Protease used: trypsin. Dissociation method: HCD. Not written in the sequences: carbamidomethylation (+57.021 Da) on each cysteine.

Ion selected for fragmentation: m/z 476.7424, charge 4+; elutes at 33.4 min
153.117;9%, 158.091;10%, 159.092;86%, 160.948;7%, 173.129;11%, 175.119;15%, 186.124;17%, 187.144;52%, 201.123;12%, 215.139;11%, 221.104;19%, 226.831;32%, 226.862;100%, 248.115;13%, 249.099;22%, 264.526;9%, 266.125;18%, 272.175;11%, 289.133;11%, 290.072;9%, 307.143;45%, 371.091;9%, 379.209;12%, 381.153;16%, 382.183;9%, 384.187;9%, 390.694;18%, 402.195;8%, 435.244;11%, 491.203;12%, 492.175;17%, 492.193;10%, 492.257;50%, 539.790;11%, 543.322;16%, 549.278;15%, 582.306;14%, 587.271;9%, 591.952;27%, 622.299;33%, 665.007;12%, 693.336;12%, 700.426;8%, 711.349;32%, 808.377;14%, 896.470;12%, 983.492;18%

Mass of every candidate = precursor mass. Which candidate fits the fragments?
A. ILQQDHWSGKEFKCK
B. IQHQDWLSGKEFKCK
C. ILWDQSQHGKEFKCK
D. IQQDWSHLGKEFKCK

B: IQHQDWLSGKEFKCK. Matched fragment ions of the b and y series: 7 for A, 10 for B, 5 for C and 5 for D.

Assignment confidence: 99%
Assignments:
m/z 307.143: y2
m/z 435.244: y3
m/z 582.306: y4
m/z 711.349: y5
m/z 896.470: y7
m/z 983.492: y8
m/z 492.257: y8 2+
m/z 379.209: b3
m/z 622.299: b5
m/z 808.377: b6
m/z 289.133: y2-H2O
m/z 693.336: y5-H2O
m/z 539.790: y9-H2O 2+
m/z 381.153: int. HQD
m/z 159.092: W immonium